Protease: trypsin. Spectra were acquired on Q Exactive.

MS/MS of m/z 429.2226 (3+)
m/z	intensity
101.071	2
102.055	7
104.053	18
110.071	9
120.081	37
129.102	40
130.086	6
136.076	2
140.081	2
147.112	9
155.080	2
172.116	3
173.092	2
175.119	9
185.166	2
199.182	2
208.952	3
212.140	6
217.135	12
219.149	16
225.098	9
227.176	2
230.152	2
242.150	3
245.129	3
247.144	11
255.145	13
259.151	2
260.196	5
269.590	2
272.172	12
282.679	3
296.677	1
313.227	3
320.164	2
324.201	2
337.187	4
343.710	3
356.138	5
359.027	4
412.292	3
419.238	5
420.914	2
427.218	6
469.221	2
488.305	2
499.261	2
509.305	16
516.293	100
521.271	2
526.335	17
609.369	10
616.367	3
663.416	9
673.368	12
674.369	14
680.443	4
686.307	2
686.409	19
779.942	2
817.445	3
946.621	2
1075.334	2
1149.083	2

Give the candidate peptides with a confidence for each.
MLSHMPTVEIK 0.90

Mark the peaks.
102.06 imm. E
104.05 imm. M
110.07 imm. H
129.10 y1-H2O
130.09 y1-NH3
147.11 y1
217.14 a2
245.13 b2
260.20 y2
343.71 y6++
469.22 b4
488.31 y4
521.27 y9++
686.41 y6
817.45 y7
Probable co-eluting peptide: KLAVNM(+15.99)VPFPR (3+), giving y1 175.12, y2 272.17, b4 412.29, y3 419.24, y4 516.29, b5 526.34, b6 673.37